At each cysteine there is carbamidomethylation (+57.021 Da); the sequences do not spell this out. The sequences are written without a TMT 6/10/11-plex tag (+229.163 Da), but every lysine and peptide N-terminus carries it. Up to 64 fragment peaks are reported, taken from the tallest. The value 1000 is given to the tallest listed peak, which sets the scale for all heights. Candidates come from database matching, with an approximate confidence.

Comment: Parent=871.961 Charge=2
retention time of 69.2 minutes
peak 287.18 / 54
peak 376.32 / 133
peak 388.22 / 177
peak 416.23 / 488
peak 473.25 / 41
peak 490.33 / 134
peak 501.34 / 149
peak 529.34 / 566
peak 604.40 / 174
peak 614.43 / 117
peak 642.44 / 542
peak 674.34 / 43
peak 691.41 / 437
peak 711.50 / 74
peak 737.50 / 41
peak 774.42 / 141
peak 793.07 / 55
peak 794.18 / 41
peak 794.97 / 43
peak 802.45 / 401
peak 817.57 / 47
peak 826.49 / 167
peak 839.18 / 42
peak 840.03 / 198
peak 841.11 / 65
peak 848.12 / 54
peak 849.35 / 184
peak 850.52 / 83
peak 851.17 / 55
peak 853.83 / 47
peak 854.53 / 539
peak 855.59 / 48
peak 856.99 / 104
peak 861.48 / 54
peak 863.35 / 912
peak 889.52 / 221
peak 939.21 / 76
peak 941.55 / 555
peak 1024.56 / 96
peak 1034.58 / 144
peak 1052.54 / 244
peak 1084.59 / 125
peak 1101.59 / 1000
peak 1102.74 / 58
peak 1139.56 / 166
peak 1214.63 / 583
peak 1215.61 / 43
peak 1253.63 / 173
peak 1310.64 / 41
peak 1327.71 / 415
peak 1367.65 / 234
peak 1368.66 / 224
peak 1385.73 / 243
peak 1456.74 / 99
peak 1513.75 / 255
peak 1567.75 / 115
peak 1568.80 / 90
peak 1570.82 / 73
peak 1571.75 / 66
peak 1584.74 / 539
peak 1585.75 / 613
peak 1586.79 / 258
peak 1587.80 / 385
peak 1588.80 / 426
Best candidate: GELLCSYSNNK
Probability correct: 99%
Intensity explained: 68%
Bond coverage: 10 of 10
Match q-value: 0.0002
From protein: Calpain-7 (CAPN7, Q9Y6W3)
Organism: Homo sapiens
Stretches of unproven order: none
Matched peaks:
  1101.59 y7+
  863.35 prec-H2O++
  1214.63 y8+
  529.34 b3+
  941.55 y6+
  642.44 b4+
  854.53 y5+
  416.23 b2+
  691.41 y4+
  1327.71 y9+
  802.45 b5+
  1052.54 b7+
  1367.65 b10+
  1368.66 b10+ isotope
  889.52 b6+
  388.22 a2+
  604.40 y3+
  1253.63 b9+
  1139.56 b8+
  501.34 a3+
  1034.58 b7-H2O+
  774.42 a5+
  490.33 y2+
  376.32 y1+
  1084.59 y7-NH3+
  614.43 a4+
  1456.74 y10+
  1024.56 a7+
  1102.74 y7+ isotope
  287.18 b1+
  861.48 a6+
  855.59 y5+ isotope
  1215.61 y8+ isotope
  674.34 y4-NH3+
  473.25 y2-NH3+
  1310.64 y9-NH3+

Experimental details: Derived from Homo sapiens. Recorded for this sample: run type: fraction series; strain: Jurkat; material: cells; health: T-cell acute lymphoblastic leukemia cell line; time: 4 hours; tmt channels: vehicle (DMSO) x3, ALV1 1 µM, ALV2 1 µM; fraction: 7. The protease used was trypsin. Precursors were fragmented using CID; instrument: Orbitrap Fusion Lumos. The fragment scans are low resolution (about ±0.5 m/z).